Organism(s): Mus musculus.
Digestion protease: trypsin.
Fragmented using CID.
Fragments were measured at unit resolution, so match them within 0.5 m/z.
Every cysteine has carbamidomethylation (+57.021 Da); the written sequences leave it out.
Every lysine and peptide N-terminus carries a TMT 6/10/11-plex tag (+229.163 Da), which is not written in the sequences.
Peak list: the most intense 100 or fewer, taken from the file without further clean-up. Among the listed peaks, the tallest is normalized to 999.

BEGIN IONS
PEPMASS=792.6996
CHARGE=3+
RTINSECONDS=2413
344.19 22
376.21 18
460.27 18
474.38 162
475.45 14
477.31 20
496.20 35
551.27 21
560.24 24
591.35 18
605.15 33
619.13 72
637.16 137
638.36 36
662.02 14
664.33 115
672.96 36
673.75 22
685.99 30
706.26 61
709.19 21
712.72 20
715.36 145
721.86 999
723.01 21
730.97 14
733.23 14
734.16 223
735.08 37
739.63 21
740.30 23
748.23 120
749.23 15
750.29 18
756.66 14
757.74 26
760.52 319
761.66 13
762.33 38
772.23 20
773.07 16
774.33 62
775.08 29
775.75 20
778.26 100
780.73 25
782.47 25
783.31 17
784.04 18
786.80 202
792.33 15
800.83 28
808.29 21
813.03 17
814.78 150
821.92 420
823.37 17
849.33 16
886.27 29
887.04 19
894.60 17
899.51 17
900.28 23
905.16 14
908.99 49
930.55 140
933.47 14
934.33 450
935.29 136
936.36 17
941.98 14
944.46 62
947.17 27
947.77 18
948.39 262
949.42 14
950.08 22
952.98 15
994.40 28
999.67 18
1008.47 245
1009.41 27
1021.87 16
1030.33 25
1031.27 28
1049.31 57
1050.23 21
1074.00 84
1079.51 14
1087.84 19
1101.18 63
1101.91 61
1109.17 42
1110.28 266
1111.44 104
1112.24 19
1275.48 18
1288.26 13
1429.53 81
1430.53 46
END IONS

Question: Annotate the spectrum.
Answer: 560.24 [y(4)], 748.23 [y(6)], 934.33 [y(8)], 1049.31 [y(9)], 1275.48 [y(11)], 1429.53 [y(13)], 715.36 [y(13)^2], 821.92 [y(15)^2], 886.27 [y(16)^2], 1030.33 [y(18)^2], 605.15 [b(3)], 734.16 [b(4)], 474.38 [b(6)^2], 551.27 [b(8)^2], 664.33 [b(10)^2], 721.86 [b(11)^2], 814.78 [b(13)^2], 908.99 [b(15)^2], 944.46 [b(16)^2], 1008.47 [b(17)^2], 786.80 [precursor-18^3], 735.08 [b(4) iso1], 749.23 [y(6) iso1], 935.29 [y(8) iso1], 1050.23 [y(9) iso1], 1430.53 [y(13) iso1]

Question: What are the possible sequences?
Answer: SCQEGRPGPEDGESTAQWR
ID confidence: confident, 99%

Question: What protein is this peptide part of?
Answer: Presenilin-2 (Psen2, Q61144), residues 30 to 48.

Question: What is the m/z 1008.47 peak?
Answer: Assignment for m/z 1008.47: b(17)^2, i.e. the first 17 residues (SCQEGRPGPEDGESTAQ), charge 2+.

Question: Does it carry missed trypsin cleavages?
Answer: The peptide contains none.

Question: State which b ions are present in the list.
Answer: b3, b4, b6, b8, b10, b11, b13, b15, b16 and b17.